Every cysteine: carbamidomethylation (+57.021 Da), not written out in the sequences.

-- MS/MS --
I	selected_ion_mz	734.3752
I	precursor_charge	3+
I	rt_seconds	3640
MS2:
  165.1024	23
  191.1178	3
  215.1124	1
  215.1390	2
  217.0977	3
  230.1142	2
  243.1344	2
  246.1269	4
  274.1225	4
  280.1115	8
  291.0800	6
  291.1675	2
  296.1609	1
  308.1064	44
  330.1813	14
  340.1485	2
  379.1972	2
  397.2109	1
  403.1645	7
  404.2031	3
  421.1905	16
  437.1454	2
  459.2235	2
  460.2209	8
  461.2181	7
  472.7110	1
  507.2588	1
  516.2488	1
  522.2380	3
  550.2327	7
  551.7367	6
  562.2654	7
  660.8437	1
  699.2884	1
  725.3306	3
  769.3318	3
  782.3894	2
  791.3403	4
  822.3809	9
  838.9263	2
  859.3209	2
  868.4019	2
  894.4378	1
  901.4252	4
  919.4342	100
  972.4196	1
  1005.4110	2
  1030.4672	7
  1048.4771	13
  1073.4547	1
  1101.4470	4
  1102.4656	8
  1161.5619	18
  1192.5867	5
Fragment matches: y3 +SGK at 291.17, y7 at 769.33, y8 +V at 868.40, y11 +PQV at 1192.59, y12 2+ +K at 660.84, y14 2+ +NE at 782.39, y15 2+ +I at 838.93, b3 +[Gln->pyro-Glu]-QLA at 296.16, b4 +T at 397.21, y16-NH3 2+ at 894.44, b4-H2O at 379.20, b5-H2O at 507.26
Proposed sequence: [Gln->pyro-Glu]-QLATQINEKPQVVGEYESGK
Chance of being right: 90%
Competing matches: -
Mods: cyclisation to pyroglutamate on the N-terminus
Mass error: +1.2 ppm
Intensity explained: 6%
Bonds covered: 9 of 19
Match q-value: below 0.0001
Source protein: Flagellar associated protein, transcriptional coactivator-like protein (Esi_0061_0121, D8LR14)
Organism: Ectocarpus siliculosus
Observed mass: 2200.104 Da

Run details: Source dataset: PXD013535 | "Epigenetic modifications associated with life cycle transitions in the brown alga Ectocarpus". Biological source: Ectocarpus siliculosus. The peptides come from proteins digested with trypsin. Fragment spectra were generated by HCD and measured on Q Exactive HF-X.